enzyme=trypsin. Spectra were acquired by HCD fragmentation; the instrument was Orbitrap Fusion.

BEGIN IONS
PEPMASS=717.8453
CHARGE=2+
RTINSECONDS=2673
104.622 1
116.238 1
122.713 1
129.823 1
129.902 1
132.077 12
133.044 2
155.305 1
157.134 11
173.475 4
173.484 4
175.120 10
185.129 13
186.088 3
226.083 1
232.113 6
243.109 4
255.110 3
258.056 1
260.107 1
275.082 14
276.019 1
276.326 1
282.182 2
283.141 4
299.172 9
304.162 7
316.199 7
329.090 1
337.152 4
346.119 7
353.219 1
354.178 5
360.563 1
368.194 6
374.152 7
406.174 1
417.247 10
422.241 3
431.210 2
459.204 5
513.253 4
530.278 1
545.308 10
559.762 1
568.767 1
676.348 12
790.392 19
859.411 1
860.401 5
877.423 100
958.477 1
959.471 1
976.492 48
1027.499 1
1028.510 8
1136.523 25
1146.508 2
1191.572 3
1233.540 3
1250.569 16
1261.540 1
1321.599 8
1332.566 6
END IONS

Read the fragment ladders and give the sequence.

The precursor's neutral mass is 1433.676 Da, given m/z 717.8453 and charge 2+.

From the C-terminus, the y series, with water plus one proton (19.018) as its origin:
y1 175.120: +156.102 = R
y2 304.162: +129.042 = E
y3 417.247: +113.085 = L/I
y4 545.308: +128.061 = Q
y5 676.348: +131.040 = M
y6 790.392: +114.044 = N
y7 877.423: +87.031 = S
y8 976.492: +99.069 = V
y9 1136.523: +160.031 = C(+57.02)
y10 1250.569: +114.046 = N
y11 1321.599: +71.030 = A
What is left from the last y ion to MH+: 113.08 = L/I

b series, reading in from the N-terminus, initial value a proton (1.007):
b2 185.129: +184.122 = a gap, perhaps A + L/I
b3 299.172: +114.043 = N
b4 459.204: +160.032 = C(+57.02)

With a calculated mass of 1433.676 Da, IANC[Carbamidomethyl]VSNMQLER is the matched peptide. These steps cannot tell L from I.

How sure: secure
Peak labels: 175.120 y1, 304.162 y2, 417.247 y3, 545.308 y4, 676.348 y5, 790.392 y6, 877.423 y7, 976.492 y8, 1136.523 y9, 568.767 y9++, 1250.569 y10, 1321.599 y11, 185.129 b2, 299.172 b3, 459.204 b4, 859.411 y7-H2O, 860.401 y7-NH3, 958.477 y8-H2O, 959.471 y8-NH3, 559.762 y9-H2O++, 1233.540 y10-NH3, 157.134 a2, 431.210 a4, 186.088 int. AN, 232.113 int. C[Carbamidomethyl]V-CO, 260.107 int. C[Carbamidomethyl]V, 275.082 int. NC[Carbamidomethyl], 346.119 int. ANC[Carbamidomethyl], 374.152 int. NC[Carbamidomethyl]V, 133.044 imm. C(cam)